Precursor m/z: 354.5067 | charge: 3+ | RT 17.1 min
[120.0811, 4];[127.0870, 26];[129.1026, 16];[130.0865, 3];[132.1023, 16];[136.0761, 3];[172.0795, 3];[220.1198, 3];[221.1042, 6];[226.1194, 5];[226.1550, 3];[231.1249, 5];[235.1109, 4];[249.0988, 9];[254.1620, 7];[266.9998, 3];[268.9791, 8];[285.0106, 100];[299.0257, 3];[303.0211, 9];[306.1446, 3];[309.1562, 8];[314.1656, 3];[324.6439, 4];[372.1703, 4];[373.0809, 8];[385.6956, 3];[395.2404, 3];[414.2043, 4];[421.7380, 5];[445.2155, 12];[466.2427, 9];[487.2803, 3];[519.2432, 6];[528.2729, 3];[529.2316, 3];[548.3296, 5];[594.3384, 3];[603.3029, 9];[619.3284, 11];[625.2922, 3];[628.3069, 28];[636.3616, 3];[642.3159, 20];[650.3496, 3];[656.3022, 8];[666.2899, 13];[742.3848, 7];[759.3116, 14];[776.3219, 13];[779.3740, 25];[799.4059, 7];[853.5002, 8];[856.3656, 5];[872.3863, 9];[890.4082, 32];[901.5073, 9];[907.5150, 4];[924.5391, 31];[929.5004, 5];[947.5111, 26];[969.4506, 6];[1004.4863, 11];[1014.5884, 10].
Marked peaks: y1 at 132.1023, y2 at 235.1109, y3 at 372.1703, y4 at 528.2729, y5 at 642.3159, y6 at 779.3740, y8 at 1004.4863, b7^2 at 414.2043, y5-17 at 625.2922, y7-17 at 890.4082, a2 at 127.0870
Peptide call: GPQHNRHCL (confidence 99%)
Chemical formula: C43H68N18O12S | Calculated mass: 1060.4985 Da | Source protein: OCIA domain-containing protein 2 (OCIAD2, Q56VL3) | Location: 123-131 | Protein's organism: Homo sapiens | Order taken from the database: P2-Q3

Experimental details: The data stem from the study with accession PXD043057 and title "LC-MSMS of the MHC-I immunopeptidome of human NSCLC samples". Sample from Homo sapiens. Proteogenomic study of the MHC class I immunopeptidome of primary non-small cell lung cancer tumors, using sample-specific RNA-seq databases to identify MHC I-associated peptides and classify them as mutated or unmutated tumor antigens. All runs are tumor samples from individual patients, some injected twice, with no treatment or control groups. The peptides were analyzed without enzymatic digestion. Instrument | orbitrap.